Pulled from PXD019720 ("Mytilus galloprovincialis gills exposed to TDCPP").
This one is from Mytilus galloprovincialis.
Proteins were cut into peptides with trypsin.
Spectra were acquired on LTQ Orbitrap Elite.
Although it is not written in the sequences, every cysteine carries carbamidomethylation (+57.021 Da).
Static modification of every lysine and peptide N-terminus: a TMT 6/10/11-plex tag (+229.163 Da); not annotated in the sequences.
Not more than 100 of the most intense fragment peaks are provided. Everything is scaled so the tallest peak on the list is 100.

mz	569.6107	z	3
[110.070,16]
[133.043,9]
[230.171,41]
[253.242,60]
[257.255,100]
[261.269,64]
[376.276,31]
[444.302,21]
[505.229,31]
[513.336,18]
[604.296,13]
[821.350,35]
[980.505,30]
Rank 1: CDVCGVNCHK (confident, 99%)
Formula: C63[13C]8H117N19[15N]2O21S3 | Calculated monoisotopic mass: 1705.8104 Da | Mass error: -0.1 ppm | Explained intensity: 41% | Bond coverage: 5 of 9 | Protein: protein kinase C (MGAL_10B011140, A0A8B6HM84) | Species: Mytilus galloprovincialis | Precursor neutral mass: 1705.810 Da | Order not fixed by the main ion series: C1-D2, C4-G5, V6-C8
Annotated peaks: intact tag 230.171, b5 821.350, y1 376.276, b2 505.229, y2 513.336, Imm-H 110.070, b3 604.296, Imm-C(cam) 133.043